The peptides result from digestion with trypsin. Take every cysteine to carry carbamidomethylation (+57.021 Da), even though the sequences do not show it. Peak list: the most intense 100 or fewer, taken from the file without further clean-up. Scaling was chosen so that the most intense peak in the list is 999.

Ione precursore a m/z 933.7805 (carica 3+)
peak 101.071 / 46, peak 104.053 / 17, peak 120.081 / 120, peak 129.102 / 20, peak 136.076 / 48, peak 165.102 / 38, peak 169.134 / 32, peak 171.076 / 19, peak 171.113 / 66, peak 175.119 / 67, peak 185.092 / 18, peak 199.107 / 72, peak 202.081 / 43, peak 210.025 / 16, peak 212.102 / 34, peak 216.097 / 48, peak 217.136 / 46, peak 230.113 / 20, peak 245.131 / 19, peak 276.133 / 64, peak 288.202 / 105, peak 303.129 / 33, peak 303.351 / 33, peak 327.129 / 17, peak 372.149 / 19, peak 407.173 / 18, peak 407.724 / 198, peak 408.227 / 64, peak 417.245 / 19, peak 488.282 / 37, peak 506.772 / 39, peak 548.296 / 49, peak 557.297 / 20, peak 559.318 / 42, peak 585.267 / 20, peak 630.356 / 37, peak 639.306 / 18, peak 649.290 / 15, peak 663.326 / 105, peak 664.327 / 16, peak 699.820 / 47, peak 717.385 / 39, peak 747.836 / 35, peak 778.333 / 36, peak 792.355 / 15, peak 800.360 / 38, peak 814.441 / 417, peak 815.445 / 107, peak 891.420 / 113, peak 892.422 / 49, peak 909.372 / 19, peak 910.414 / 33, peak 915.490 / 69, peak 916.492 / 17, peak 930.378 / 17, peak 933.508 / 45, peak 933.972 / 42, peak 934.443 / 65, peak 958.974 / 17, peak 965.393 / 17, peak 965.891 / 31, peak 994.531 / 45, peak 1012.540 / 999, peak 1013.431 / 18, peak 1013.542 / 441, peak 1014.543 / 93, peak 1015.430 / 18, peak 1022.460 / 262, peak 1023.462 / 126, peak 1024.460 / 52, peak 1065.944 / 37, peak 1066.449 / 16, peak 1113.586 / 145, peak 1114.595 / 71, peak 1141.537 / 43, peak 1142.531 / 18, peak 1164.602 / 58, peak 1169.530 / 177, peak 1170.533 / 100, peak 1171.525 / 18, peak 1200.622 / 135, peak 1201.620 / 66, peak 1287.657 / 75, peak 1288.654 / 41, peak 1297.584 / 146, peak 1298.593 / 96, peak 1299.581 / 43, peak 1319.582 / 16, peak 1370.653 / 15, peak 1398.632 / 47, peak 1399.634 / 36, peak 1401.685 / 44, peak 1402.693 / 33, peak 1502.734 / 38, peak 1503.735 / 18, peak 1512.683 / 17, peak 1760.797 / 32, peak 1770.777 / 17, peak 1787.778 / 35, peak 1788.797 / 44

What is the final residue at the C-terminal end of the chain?
R, arginine.

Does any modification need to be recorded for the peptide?
Yes. To report: oxidation on P16.

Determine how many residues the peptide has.
The peptide is 25 residues long.

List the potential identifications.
{"IMFRDPMMFQTNSATP(+15.99)TPSAAAEIR": "near certain"}

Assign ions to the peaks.
Imm-Q (101.071), Imm-M (104.053), Imm-F (120.081), int TP-CO (171.113), y1 (175.119), int PS (185.092), int TP (199.107), int NS (202.081), int QT-H2O (212.102), int TN (216.097), a2 (217.136), int QT (230.113), b2 (245.131), int FQ (276.133), y2 (288.202), int TNS (303.129), int MFQ (407.173), y8++ (407.724), y8++ M+1 (408.227), y3 (417.245), y4 (488.282), b4 (548.296), y5 (559.318), b9++ (585.267), y6 (630.356), b10++ (649.290), b5 (663.326), b5 M+1 (664.327), b11++ (699.820), y7 (717.385), b12-H2O++ (747.836), b13++ (800.360), y8 (814.441), y8 M+1 (815.445), b7 (891.420), b7 M+1 (892.422), y9 (915.490), y9 M+1 (916.492), b8 (1022.460), b8 M+1 (1023.462), b8 M+2 (1024.460), a9 (1141.537), a9 M+1 (1142.531), b9 (1169.530), b9 M+1 (1170.533), y12 (1200.622), y12 M+1 (1201.620), y13 (1287.657), y13 M+1 (1288.654), b10 (1297.584), b10 M+1 (1298.593), b11 (1398.632), b11 M+1 (1399.634), y14 (1401.685), y14 M+1 (1402.693), y15 (1502.734), y15 M+1 (1503.735), b12 (1512.683)

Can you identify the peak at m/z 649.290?
m/z: 649.290 | Ion: b10++ | Description: the first 10 residues (IMFRDPMMFQ), charge 2+

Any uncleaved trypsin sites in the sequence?
Missed cleavage count: 1; located after R4.

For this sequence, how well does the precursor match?
That is an error of +0.2 ppm, since the calculated m/z is 933.7803.